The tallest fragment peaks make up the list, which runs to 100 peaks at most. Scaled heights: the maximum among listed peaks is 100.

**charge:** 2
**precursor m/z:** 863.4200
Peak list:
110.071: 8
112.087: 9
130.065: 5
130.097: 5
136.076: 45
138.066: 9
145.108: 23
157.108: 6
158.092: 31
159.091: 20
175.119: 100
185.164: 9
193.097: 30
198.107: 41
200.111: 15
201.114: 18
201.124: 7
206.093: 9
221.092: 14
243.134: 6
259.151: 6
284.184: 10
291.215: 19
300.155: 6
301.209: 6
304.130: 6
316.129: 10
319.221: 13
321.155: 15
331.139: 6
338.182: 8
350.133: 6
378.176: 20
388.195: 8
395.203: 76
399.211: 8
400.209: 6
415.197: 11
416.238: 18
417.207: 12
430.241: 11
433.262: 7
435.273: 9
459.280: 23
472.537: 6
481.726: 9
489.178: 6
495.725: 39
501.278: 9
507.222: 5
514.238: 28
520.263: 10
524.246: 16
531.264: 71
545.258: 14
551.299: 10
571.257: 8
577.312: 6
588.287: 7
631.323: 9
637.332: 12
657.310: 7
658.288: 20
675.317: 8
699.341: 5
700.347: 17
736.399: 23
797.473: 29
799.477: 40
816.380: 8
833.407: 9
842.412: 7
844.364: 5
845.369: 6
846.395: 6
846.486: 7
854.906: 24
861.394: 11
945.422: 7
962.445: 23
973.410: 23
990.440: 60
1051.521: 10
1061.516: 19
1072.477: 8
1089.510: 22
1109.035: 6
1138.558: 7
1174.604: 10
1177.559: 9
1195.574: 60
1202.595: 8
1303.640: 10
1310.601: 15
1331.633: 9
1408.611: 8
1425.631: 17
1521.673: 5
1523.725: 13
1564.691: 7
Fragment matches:
y1 175.119
y2 338.182
y3 395.203
y4 524.246
y5 637.332
y6 736.399
y8 1051.521
y9 1138.558
y10 1195.574
y11 1310.601
y12 1425.631
b1 301.209
b2 416.238
b3 531.264
b4 588.287
b5 675.317
b6 861.394
b7 990.440
b7(2+) 495.725
b8 1089.510
b8(2+) 545.258
b9 1202.595
b10 1331.633
y1-H2O 157.108
y1-NH3 158.092
y2-NH3 321.155
y3-NH3 378.176
y4-NH3 507.222
y10-H2O 1177.559
y12-NH3 1408.611
b2-NH3 399.211
b3-NH3 514.238
b4-NH3 571.257
b5-H2O 657.310
b5-NH3 658.288
b6-NH3 844.364
b7-NH3 973.410
b8-NH3 1072.477
a6 833.407
a7 962.445
a8 1061.516
a9 1174.604
a10 1303.640
p-NH3(2+) 854.906
internal-GY-CO 193.097
internal-GY 221.092
internal-IE 243.134
internal-IEG 300.155
internal-WE 316.129
internal-GSW 331.139
internal-EGY 350.133
internal-WEV 415.197
imm(R-NH3) 112.087
imm(Y) 136.076
imm(W) 159.091
tag ion 145.108
Best match: [iTRAQ4plex]-RDDGSWEVIEGYR [0.99]
Modifications: an iTRAQ 4-plex tag on the N-terminus
Elemental formula: C72[13C]3H112N21[15N]O25
Precursor mass error: +0.8 ppm
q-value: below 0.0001
Protein match: Glutamate dehydrogenase 1, mitochondrial (Glud1, P26443)
Measured neutral mass: 1724.825 Da
Stretches of unproven order: none

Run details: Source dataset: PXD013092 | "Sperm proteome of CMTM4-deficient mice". The sample derives from Mus musculus. Conditions of this sample: material: sperm; itraq mix: Cmtm4 knockout and wild type. Protease used: trypsin. Run on Q Exactive.